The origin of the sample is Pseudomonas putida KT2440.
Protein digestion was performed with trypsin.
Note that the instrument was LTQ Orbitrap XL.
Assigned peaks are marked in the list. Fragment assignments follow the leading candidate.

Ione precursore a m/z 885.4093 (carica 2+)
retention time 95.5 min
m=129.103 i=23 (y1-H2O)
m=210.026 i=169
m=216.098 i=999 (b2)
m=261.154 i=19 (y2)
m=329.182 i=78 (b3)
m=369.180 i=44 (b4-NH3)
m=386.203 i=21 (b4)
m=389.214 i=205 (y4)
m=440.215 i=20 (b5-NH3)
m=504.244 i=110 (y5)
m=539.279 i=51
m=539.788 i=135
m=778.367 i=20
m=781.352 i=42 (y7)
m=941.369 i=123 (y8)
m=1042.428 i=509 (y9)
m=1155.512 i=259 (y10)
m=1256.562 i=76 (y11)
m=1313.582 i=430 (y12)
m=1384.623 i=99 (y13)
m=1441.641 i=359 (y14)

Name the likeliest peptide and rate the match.
1) TNIGAGTITC[+57.0215]NYDGANK 99%

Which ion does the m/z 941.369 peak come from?
The ion observed at m/z 941.369 is y8. It represents the last 8 residues (CNYDGANK), charge 1+.

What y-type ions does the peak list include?
y2, y4, y5, y7, y8, y9, y10, y11, y12, y13 and y14.